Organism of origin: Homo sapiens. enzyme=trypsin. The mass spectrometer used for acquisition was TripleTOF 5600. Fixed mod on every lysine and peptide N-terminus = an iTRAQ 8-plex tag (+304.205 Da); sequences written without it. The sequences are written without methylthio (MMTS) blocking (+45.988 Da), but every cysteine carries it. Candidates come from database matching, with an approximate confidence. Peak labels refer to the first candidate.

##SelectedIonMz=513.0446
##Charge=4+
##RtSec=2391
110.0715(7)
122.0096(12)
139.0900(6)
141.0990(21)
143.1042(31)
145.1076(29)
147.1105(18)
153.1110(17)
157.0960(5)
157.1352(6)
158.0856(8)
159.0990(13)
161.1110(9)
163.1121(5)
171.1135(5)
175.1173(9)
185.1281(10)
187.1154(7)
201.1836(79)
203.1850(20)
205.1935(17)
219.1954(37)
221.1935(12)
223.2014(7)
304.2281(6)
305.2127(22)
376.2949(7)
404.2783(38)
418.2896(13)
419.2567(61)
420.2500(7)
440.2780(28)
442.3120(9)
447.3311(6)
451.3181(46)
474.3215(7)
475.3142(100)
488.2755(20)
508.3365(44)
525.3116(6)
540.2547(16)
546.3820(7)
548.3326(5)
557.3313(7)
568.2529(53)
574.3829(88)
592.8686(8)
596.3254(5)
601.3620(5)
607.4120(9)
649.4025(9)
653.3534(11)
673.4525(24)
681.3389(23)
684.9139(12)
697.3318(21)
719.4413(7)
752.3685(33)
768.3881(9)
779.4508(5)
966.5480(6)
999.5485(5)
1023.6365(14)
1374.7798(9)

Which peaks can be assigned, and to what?
451.3181,y1 +K
442.3120,y2(2+) +K
557.3313,y4(2+) +DD
592.8686,y5(2+) +A
649.4025,y6(2+) +L
684.9139,y7(2+) +A
419.2567,b1 +N
568.2529,b2 +C
681.3389,b3 +L
752.3685,b4 +A
548.3326,y4-18(2+)
540.2547,a2
653.3534,a3
305.2127,cleaved tag

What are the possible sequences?
NCLALADDKK [99%]

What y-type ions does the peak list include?
y1, y2, y4, y5, y6 and y7.